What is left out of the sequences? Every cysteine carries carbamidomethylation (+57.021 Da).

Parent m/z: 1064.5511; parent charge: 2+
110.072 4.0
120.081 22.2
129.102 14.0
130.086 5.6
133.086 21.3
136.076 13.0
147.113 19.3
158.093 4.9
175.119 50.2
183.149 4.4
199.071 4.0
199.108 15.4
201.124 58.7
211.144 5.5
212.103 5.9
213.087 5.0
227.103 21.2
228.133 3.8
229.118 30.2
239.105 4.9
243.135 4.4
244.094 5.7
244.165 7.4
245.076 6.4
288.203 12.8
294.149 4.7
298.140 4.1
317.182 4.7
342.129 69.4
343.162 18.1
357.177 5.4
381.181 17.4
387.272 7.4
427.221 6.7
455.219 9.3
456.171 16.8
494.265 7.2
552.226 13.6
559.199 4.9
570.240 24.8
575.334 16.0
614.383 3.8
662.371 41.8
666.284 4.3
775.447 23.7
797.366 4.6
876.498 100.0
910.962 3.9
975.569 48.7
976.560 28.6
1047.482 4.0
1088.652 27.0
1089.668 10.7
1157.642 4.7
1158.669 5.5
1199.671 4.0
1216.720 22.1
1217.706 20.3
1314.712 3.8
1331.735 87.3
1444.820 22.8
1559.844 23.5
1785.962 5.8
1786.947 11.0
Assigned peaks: {"y8": 876.498, "y12": 1331.735, "internal-PED": 342.129, "a2": 201.124, "y1": 175.119, "y9": 975.569, "y6": 662.371, "b2": 229.118, "y9 isotope": 976.560, "y10": 1088.652, "internal-PEDID": 570.240, "y7": 775.447, "y14": 1559.844, "y13": 1444.820, "y11": 1216.720, "internal-PE": 227.103, "y11 isotope": 1217.706, "b3": 343.162, "internal-NPED": 456.171, "y5": 575.334, "internal-PE-CO": 199.108, "b5-NH3": 552.226, "y2": 288.203, "y10 isotope": 1089.668, "internal-PEDI": 455.219, "y3": 387.272, "internal-ED": 245.076, "internal-NP": 212.103, "internal-DQ": 244.094, "internal-IDQ": 357.177, "y1-NH3": 158.093, "b7": 797.366, "y11-NH3": 1199.671, "y12-NH3": 1314.712, "internal-LN": 228.133}
Sequence: DLNPEDIDQLVTLSGMVIR
Confidence in the match: 0.99
Modifications: none
Monoisotopic mass: 2127.0882 Da
Explained intensity: 79%
Cleavages seen: 15 of 18
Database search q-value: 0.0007
Precursor neutral mass: 2127.088 Da
Residues whose order the peaks leave open: D1-L2, P4-E5, G15-M16

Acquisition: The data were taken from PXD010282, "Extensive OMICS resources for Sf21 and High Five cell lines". Species listed for the study: Spodoptera frugiperda and Trichoplusia ni. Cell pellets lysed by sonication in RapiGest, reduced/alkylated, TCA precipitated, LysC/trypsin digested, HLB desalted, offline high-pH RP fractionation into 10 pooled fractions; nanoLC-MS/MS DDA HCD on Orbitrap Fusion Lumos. Sample details: strain: Sf21; material: cells; extract: tryptic peptides, high pH reversed-phase prefractionated; method: MaxQuant Andromeda peak list, HCD FTMS. The protein sample was treated with trypsin for digestion. These are deconvoluted peaks, so an ion of higher charge, the precursor included, can appear at its 1+ m/z.